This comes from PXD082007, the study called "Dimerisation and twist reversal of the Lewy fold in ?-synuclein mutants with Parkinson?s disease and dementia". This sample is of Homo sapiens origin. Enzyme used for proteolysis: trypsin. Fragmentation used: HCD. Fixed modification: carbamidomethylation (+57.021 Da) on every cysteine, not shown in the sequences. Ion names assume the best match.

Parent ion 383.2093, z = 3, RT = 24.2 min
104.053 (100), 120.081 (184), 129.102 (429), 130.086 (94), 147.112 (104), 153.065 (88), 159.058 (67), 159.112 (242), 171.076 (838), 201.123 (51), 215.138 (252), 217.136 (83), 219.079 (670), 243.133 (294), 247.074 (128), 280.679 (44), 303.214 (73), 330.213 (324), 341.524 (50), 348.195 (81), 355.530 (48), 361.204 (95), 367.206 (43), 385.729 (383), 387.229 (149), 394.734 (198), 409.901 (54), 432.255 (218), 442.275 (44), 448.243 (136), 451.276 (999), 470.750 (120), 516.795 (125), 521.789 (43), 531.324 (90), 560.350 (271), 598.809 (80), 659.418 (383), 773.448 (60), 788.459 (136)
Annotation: 147.112 = y1 +K, 303.214 = y2 +R, 432.255 = y3 +E, 560.350 = y4 +K, 280.679 = y4^2+, 659.418 = y5 +V, 330.213 = y5^2+, 788.459 = y6 +E, 394.734 = y6^2+, 451.276 = y7^2+ +L, 516.795 = y8^2+ +M, 247.074 = b2 +DM, 129.102 = y1-18, 130.086 = y1-17, 385.729 = y6-18^2+, 442.275 = y7-18^2+, 219.079 = a2, 215.138 = internal LE-28, 243.133 = internal LE, 104.053 = immonium M
Candidate peptides:
1. DMLEVKERK | very strong
Modifications: none
Molecular formula: C48H86N14O16S
Precursor mass error: -0.5 ppm
Backbone bonds with an ion: 8 of 8
From protein: ERC protein 2 (ERC2, O15083)
Position in protein: 532-540